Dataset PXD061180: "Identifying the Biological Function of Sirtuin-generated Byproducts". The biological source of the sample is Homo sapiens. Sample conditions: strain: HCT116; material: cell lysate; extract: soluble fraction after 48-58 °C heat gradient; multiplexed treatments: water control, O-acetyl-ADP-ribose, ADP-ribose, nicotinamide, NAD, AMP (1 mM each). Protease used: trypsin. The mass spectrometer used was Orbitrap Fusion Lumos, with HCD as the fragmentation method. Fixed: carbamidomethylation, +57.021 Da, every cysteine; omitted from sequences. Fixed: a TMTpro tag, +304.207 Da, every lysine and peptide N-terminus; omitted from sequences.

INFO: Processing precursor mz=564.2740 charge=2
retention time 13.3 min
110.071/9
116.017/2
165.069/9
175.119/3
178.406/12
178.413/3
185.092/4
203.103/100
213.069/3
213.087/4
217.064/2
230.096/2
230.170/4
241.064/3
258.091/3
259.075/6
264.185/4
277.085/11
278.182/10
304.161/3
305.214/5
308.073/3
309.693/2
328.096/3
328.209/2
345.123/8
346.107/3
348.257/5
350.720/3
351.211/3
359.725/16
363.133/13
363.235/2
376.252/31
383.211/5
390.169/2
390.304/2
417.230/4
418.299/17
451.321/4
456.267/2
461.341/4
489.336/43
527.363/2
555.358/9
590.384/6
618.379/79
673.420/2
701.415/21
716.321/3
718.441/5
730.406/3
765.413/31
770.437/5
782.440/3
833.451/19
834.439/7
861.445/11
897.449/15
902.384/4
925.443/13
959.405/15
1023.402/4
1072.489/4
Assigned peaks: y2-18 = 185.09, y2 = 203.10, int CP-28 = 230.10, int CP = 258.09, int EM[+15.9949]-18 = 259.08, int EM[+15.9949] = 277.09, cleaved tag = 305.21, int M[+15.9949]C = 308.07, y3-18 = 345.12, a1 = 348.26, y3 = 363.13, b1 = 376.25, int LEM[+15.9949] = 390.17, a2 = 461.34, b2 = 489.34, a3 = 590.38, b3 = 618.38, b4-64 = 701.42, b4 = 765.41, b5-64 = 861.45, a5 = 897.45, b5 = 925.44
First choice: ALEM[+15.9949]CPS (98%)
Chemical formula: C40[13C]7H79N9[15N]2O16S2 | Precursor error: +1.0 ppm | Matched intensity: 65% | Bonds covered: 5 of 6 | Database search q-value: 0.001 | Source protein: Tetratricopeptide repeat protein 1 (TTC1, Q99614) | Residues: 142-148 | Species: Homo sapiens | Measured neutral mass: 1126.533 Da | Peptide ends: one end was not made by the enzyme | Order not fixed by the main ion series: P6-S7